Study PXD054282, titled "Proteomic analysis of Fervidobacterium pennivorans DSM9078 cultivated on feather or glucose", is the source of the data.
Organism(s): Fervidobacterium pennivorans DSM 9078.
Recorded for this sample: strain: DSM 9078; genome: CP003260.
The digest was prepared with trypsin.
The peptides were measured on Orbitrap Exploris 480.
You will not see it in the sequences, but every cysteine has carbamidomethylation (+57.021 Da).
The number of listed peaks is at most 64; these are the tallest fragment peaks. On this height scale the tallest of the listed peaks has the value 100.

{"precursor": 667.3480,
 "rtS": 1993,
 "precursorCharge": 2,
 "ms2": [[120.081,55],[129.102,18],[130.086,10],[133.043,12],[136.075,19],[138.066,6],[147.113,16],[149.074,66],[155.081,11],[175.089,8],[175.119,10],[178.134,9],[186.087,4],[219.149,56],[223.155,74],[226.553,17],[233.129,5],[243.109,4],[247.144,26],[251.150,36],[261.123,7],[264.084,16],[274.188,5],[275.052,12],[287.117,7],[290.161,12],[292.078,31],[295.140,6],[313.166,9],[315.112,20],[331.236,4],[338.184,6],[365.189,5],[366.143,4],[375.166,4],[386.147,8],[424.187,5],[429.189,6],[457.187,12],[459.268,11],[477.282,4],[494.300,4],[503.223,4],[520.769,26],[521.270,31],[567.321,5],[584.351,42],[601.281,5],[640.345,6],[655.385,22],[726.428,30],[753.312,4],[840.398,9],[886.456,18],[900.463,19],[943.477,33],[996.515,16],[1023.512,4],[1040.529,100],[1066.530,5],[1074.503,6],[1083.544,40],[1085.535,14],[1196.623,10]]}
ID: HISPYNQYALK
Probability correct: 0.99
Modifications: none
Molecular formula: C62H92N16O17
Intensity explained: 25%
Source protein: Diguanylate cyclase (GGDEF) domain-containing protein (Ferpe_0785, H9UBK9)
Residues: 447-457
Order taken from the database: P4-Q7
Assigned peaks: 223.155 a2 | 1083.544 y9 | 251.150 b2 | 136.075 Imm-Y | 129.102 y1-18 | 147.113 y1 | 996.515 y8 | 1196.623 y10 | 130.086 y1-17 | 840.398 b7 | 338.184 b3 | 1074.503 b9 | 1066.530 y9-17 | 375.166 int PYN | 494.300 y4 | 331.236 y3 | 503.223 int PYNQ
Likely also present: MCPGCAAPNVVR (2+), giving 175.119 y1 | 274.188 y2 | 292.078 b2 | 584.351 y5 | 655.385 y6 | 726.428 y7 | 886.456 y8 | 943.477 y9 | 1040.529 y10